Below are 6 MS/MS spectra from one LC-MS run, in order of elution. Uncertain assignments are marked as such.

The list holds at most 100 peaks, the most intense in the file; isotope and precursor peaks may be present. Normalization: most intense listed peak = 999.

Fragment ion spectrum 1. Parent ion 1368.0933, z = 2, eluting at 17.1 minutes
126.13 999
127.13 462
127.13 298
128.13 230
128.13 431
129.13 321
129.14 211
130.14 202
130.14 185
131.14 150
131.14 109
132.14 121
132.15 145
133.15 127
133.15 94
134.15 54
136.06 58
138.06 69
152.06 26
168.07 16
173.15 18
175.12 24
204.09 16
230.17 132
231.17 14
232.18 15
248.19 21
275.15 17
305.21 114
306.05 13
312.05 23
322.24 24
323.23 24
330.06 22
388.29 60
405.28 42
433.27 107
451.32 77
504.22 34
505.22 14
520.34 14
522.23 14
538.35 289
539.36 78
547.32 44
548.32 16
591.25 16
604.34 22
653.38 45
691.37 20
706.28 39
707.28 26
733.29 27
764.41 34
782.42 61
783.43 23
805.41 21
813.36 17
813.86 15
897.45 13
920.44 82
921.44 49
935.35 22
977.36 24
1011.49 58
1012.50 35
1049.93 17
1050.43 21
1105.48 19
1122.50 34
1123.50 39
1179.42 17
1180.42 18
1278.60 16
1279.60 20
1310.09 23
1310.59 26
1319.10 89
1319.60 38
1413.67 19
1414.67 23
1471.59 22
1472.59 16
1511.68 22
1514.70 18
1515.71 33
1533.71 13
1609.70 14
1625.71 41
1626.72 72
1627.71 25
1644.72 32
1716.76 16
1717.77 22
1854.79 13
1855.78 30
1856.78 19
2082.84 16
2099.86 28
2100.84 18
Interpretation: (tmtpro)-QNGSNDSDRYS(ph)DNDEDSK(tmtpro) with an M+1 precursor, confident
Identified fragments: 126.13 reporter ion, 127.13 reporter ion, 127.13 reporter ion, 128.13 reporter ion, 128.13 reporter ion, 129.13 reporter ion, 129.14 reporter ion, 130.14 reporter ion, 130.14 reporter ion, 131.14 reporter ion, 131.14 reporter ion, 132.14 reporter ion, 132.15 reporter ion, 133.15 reporter ion, 133.15 reporter ion, 134.15 reporter ion, 305.21 cleaved tag, 405.28 a1, 433.27 b1, 451.32 y1, 520.34 y2-H2O, 522.23 internal-SDRY, 538.35 y2, 539.36 y2 13C, 547.32 b2, 548.32 b2 13C, 604.34 b3, 653.38 y3, 691.37 b4, 764.41 y4-H2O, 782.42 y4, 783.43 y4 13C, 805.41 b5, 813.36 b12-H3PO4(2+), 813.86 b12-H3PO4(2+) 13C, 897.45 y5, 920.44 b6, 921.44 b6 13C, 1011.49 y6, 1012.50 y6 13C, 1049.93 b16-H3PO4(2+), 1050.43 b16-H3PO4(2+) 13C, 1105.48 b8-NH3, 1122.50 b8, 1123.50 b8 13C, 1278.60 b9, 1279.60 b9 13C, 1514.70 y10-H3PO4, 1515.71 y10-H3PO4 13C, 1625.71 b12-H3PO4, 1626.72 b12-H3PO4 13C, 1627.71 b12-H3PO4 13C2, 1716.76 y12-H3PO4, 1717.77 y12-H3PO4 13C, 1854.79 b14-H3PO4, 1855.78 b14-H3PO4 13C, 1856.78 b14-H3PO4 13C2

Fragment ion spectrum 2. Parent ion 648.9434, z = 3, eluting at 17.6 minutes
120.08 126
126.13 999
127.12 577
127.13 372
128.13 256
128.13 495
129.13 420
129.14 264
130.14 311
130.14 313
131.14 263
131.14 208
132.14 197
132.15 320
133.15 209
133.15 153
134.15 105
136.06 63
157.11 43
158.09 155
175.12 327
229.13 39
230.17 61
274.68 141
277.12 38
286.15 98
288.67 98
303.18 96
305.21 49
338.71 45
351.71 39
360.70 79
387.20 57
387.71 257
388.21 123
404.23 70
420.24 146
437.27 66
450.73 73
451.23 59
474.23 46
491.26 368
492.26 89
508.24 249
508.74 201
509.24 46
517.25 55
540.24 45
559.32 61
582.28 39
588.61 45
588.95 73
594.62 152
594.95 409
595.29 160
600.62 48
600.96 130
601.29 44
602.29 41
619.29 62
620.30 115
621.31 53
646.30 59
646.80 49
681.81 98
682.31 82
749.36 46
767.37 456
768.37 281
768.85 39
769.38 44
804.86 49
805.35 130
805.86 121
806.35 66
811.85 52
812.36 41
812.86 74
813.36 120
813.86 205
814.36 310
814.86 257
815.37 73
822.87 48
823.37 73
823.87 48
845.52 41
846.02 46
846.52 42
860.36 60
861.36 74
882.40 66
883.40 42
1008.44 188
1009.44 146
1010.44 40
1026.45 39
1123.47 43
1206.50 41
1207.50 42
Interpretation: (tmtpro)-DRM(ox)DGS(ph)DFESTGAR with an M+1 precursor, confident
Identified fragments: 120.08 Imm-F, 126.13 reporter ion, 127.12 reporter ion, 127.13 reporter ion, 128.13 reporter ion, 128.13 reporter ion, 129.13 reporter ion, 129.14 reporter ion, 130.14 reporter ion, 130.14 reporter ion, 131.14 reporter ion, 131.14 reporter ion, 132.14 reporter ion, 132.15 reporter ion, 133.15 reporter ion, 133.15 reporter ion, 134.15 reporter ion, 157.11 y1-H2O, 158.09 y1-NH3, 175.12 y1, 229.13 y2-NH3, 286.15 y3-NH3, 288.67 b2(2+), 303.18 y3, 305.21 cleaved tag, 387.20 y4-NH3, 404.23 y4, 420.24 b1, 474.23 y5-NH3, 491.26 y5, 492.26 y5 13C, 540.24 b7-H3PO4(2+), 559.32 b2-NH3, 620.30 y6, 621.31 y6 13C, 749.36 y7-H2O, 767.37 y7, 768.37 y7 13C, 769.38 y7 13C2, 882.40 y8, 883.40 y8 13C, 1008.44 y10-H3PO4, 1009.44 y10-H3PO4 13C, 1010.44 y10-H3PO4 13C2, 1123.47 y11-H3PO4

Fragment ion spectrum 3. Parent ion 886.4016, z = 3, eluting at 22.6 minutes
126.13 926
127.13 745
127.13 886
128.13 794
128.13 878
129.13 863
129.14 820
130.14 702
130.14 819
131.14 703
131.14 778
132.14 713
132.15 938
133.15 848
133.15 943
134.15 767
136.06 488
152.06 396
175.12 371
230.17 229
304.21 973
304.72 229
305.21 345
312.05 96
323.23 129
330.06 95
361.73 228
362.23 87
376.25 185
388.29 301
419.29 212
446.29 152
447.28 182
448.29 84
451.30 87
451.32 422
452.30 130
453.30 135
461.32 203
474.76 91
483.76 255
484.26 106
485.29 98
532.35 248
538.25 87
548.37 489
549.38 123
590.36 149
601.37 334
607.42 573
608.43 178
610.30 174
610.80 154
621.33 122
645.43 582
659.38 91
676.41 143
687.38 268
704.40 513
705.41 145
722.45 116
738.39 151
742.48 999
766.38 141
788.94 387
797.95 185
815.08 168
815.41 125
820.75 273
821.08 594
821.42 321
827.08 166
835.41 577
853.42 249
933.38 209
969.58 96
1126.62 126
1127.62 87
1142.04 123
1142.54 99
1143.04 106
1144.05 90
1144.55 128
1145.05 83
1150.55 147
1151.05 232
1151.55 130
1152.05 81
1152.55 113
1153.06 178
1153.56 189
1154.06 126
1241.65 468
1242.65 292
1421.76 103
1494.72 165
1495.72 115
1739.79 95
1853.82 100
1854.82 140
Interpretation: (tmtpro)-RENPPVEDS(ph)S(ph)DEDDK(tmtpro)R with an M+1 precursor, confident
Identified fragments: 126.13 reporter ion, 127.13 reporter ion, 127.13 reporter ion, 128.13 reporter ion, 128.13 reporter ion, 129.13 reporter ion, 129.14 reporter ion, 130.14 reporter ion, 130.14 reporter ion, 131.14 reporter ion, 131.14 reporter ion, 132.14 reporter ion, 132.15 reporter ion, 133.15 reporter ion, 133.15 reporter ion, 134.15 reporter ion, 175.12 y1, 304.21 y2(2+), 304.72 y2(2+) 13C, 305.21 cleaved tag, 361.73 y3(2+), 362.23 y3(2+) 13C, 461.32 b1, 474.76 y5-H2O(2+), 483.76 y5(2+), 484.26 y5(2+) 13C, 538.25 internal-PPVED, 590.36 b2, 607.42 y2, 608.43 y2 13C, 621.33 b8(2+), 676.41 a3, 687.38 b3-NH3, 704.40 b3, 705.41 b3 13C, 722.45 y3, 1126.62 b7, 1127.62 b7 13C, 1241.65 b8, 1242.65 b8 13C, 1854.82 y13-H3PO4

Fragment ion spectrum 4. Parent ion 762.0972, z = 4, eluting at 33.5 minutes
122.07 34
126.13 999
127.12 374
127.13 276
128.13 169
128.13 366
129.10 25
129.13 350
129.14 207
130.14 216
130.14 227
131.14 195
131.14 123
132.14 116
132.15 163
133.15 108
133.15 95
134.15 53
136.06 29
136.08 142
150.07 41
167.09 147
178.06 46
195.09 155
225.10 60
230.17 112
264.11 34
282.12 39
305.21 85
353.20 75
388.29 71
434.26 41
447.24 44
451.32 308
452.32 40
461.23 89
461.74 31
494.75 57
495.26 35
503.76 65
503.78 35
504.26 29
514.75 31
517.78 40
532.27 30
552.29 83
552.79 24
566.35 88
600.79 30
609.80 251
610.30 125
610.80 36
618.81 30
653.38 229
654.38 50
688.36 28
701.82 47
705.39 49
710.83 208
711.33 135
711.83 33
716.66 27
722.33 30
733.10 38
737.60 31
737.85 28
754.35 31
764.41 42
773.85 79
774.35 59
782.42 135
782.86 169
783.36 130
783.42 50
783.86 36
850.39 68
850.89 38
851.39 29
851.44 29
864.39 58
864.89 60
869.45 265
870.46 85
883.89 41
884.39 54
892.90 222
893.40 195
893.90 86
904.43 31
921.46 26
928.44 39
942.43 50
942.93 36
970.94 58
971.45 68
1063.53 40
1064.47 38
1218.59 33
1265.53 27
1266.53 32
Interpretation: (tmtpro)-ERDSELS(ph)DSDSGYGVGHSESDK(tmtpro) with an M+1 precursor, fairly confident
Identified fragments: 126.13 reporter ion, 127.12 reporter ion, 127.13 reporter ion, 128.13 reporter ion, 128.13 reporter ion, 129.13 reporter ion, 129.14 reporter ion, 130.14 reporter ion, 130.14 reporter ion, 131.14 reporter ion, 131.14 reporter ion, 132.14 reporter ion, 132.15 reporter ion, 133.15 reporter ion, 133.15 reporter ion, 134.15 reporter ion, 136.08 Imm-Y, 167.09 internal-GH-CO, 195.09 internal-GH, 225.10 internal-HS, 264.11 internal-GHS-H2O, 282.12 internal-GHS, 305.21 cleaved tag, 353.20 b3(2+), 434.26 b1, 451.32 y1, 452.32 y1 13C, 461.23 b5(2+), 461.74 b5(2+) 13C, 494.75 y6-H2O(2+), 495.26 y6-H2O(2+) 13C, 503.76 y6(2+), 504.26 y6(2+) 13C, 517.78 b6(2+), 532.27 y7(2+), 552.29 b7-H3PO4(2+), 552.79 b7-H3PO4(2+) 13C, 566.35 y2, 609.80 b8-H3PO4(2+), 610.30 b8-H3PO4(2+) 13C, 610.80 b8-H3PO4(2+) 13C2, 653.38 y3, 654.38 y3 13C, 688.36 b3-NH3, 705.39 b3, 710.83 b10-H3PO4(2+), 711.33 b10-H3PO4(2+) 13C, 711.83 b10-H3PO4(2+) 13C2, 754.35 b11-H3PO4(2+), 764.41 y4-H2O, 782.42 y4, 782.86 b12-H3PO4(2+), 783.36 b12-H3PO4(2+) 13C, 783.42 y4 13C, 783.86 b12-H3PO4(2+) 13C2, 851.44 y5-H2O, 864.39 b13-H3PO4(2+), 864.89 b13-H3PO4(2+) 13C, 869.45 y5, 870.46 y5 13C, 892.90 b14-H3PO4(2+), 893.40 b14-H3PO4(2+) 13C, 893.90 b14-H3PO4(2+) 13C2, 904.43 b5-NH3, 921.46 b5, 942.43 b15-H3PO4(2+), 942.93 b15-H3PO4(2+) 13C, 970.94 b16-H3PO4(2+), 971.45 b16-H3PO4(2+) 13C, 1063.53 y7, 1218.59 b8-H3PO4

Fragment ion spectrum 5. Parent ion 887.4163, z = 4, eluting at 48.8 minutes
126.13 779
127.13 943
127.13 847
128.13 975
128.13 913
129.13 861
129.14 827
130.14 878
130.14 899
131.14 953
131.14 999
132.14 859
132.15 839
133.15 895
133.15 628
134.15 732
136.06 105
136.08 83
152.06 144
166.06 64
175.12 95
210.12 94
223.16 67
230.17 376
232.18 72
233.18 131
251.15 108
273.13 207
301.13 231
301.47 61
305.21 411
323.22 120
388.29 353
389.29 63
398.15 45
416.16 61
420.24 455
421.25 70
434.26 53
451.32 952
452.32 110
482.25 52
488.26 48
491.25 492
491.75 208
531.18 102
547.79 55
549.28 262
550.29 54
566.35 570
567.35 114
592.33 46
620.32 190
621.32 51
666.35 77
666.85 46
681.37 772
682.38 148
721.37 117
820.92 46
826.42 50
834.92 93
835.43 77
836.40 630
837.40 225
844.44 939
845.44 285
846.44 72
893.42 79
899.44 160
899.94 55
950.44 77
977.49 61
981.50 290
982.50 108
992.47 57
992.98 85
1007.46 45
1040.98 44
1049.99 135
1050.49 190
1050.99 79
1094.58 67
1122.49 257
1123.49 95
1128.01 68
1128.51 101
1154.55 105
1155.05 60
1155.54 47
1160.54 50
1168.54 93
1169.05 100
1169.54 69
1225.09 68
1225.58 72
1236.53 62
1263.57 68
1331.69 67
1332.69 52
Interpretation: (tmtpro)-DEATDGGGDNK(tmtpro)EGEDS(ph)SVIHYDDK(tmtpro) with an M+1 precursor, tentative / (tmtpro)-DEATDGGGDNK(tmtpro)EGEDSS(ph)VIHYDDK(tmtpro) with an M+1 precursor, tentative
Identified fragments, assuming the first: 126.13 reporter ion, 127.13 reporter ion, 127.13 reporter ion, 128.13 reporter ion, 128.13 reporter ion, 129.13 reporter ion, 129.14 reporter ion, 130.14 reporter ion, 130.14 reporter ion, 131.14 reporter ion, 131.14 reporter ion, 132.14 reporter ion, 132.15 reporter ion, 133.15 reporter ion, 133.15 reporter ion, 134.15 reporter ion, 136.08 Imm-Y, 223.16 internal-IH-CO, 251.15 internal-IH, 273.13 internal-HY-CO, 301.13 internal-HY, 305.21 cleaved tag, 416.16 internal-HYD, 420.24 b1, 421.25 b1 13C, 451.32 y1, 452.32 y1 13C, 482.25 y5-H2O(2+), 491.25 y5(2+), 491.75 y5(2+) 13C, 531.18 internal-HYDD, 547.79 y6(2+), 549.28 b2, 550.29 b2 13C, 566.35 y2, 567.35 y2 13C, 592.33 a3, 620.32 b3, 621.32 b3 13C, 681.37 y3, 682.38 y3 13C, 721.37 b4, 826.42 y4-H2O, 834.92 b11(2+), 835.43 b11(2+) 13C, 836.40 b5, 837.40 b5 13C, 844.44 y4, 845.44 y4 13C, 846.44 y4 13C2, 893.42 b6, 899.44 b12(2+), 899.94 b12(2+) 13C, 950.44 b7, 981.50 y5, 982.50 y5 13C, 992.47 b14(2+), 992.98 b14(2+) 13C, 1007.46 b8, 1040.98 b15-H2O(2+), 1049.99 b15(2+), 1050.49 b15(2+) 13C, 1050.99 b15(2+) 13C2, 1094.58 y6, 1122.49 b9, 1123.49 b9 13C, 1128.01 b17-H3PO4(2+), 1128.51 b17-H3PO4(2+) 13C, 1236.53 b10

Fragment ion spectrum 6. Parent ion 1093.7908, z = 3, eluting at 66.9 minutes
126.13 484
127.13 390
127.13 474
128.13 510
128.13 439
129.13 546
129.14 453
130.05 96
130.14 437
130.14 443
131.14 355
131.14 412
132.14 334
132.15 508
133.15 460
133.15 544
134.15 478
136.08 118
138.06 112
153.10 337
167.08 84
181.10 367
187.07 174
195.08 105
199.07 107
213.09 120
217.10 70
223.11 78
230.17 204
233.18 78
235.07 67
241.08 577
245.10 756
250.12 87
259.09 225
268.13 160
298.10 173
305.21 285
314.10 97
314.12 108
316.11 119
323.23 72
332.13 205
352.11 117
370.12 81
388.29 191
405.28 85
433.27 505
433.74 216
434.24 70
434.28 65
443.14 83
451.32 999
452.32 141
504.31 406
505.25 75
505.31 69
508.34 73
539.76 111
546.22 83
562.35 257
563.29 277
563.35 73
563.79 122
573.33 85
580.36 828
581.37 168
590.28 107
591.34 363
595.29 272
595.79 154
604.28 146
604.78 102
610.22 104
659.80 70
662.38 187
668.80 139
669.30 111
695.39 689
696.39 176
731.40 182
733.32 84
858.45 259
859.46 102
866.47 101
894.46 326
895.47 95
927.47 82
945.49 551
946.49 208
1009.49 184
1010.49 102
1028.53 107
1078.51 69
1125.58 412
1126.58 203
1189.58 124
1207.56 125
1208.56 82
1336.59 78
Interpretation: (tmtpro)-QASAS(ph)YDS(ph)EEEEEGLPM(ox)SYDEK(tmtpro) with an M+1 precursor, confident
Identified fragments: 126.13 reporter ion, 127.13 reporter ion, 127.13 reporter ion, 128.13 reporter ion, 128.13 reporter ion, 129.13 reporter ion, 129.14 reporter ion, 130.14 reporter ion, 130.14 reporter ion, 131.14 reporter ion, 131.14 reporter ion, 132.14 reporter ion, 132.15 reporter ion, 133.15 reporter ion, 133.15 reporter ion, 134.15 reporter ion, 136.08 Imm-Y, 187.07 internal-EG, 217.10 internal-PM(ox)-CO, 235.07 internal-M(ox)S, 241.08 internal-EE-H2O, 245.10 internal-PM(ox), 259.09 internal-EE, 298.10 internal-EEG-H2O, 305.21 cleaved tag, 314.12 internal-PM(ox)S-H2O, 316.11 internal-EEG, 332.13 internal-PM(ox)S, 405.28 a1, 433.27 b1, 434.28 b1 13C, 451.32 y1, 452.32 y1 13C, 504.31 b2, 505.31 b2 13C, 562.35 y2-H2O, 563.29 y7-CH4SO(2+), 563.79 y7-CH4SO(2+) 13C, 573.33 b3-H2O, 580.36 y2, 581.37 y2 13C, 591.34 b3, 595.29 y7(2+), 595.79 y7(2+) 13C, 610.22 internal-PM(ox)SYD, 662.38 b4, 695.39 y3, 696.39 y3 13C, 731.40 b5-H3PO4, 858.45 y4, 859.46 y4 13C, 894.46 b6-H3PO4, 895.47 b6-H3PO4 13C, 927.47 y5-H2O, 945.49 y5, 946.49 y5 13C, 1009.49 b7-H3PO4, 1010.49 b7-H3PO4 13C, 1028.53 y6-CH4SO, 1125.58 y7-CH4SO, 1126.58 y7-CH4SO 13C, 1189.58 y7

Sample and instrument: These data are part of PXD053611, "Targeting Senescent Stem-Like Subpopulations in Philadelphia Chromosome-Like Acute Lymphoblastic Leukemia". The sample under study is from Mus musculus. The sample: run type: fraction series; material: leukemia cells from xenograft; health: CRLF2-rearranged Ph-like B-cell acute lymphoblastic leukemia; treatment: ruxolitinib in vivo; extract: TiO2 phosphopeptide enrichment; mixed channels: ruxolitinib 0, 3, 7, 28, 56 days in two xenograft models; fraction: 6. The peptides come from proteins digested with trypsin. MS2 spectra: HCD, acquired on Q Exactive HF.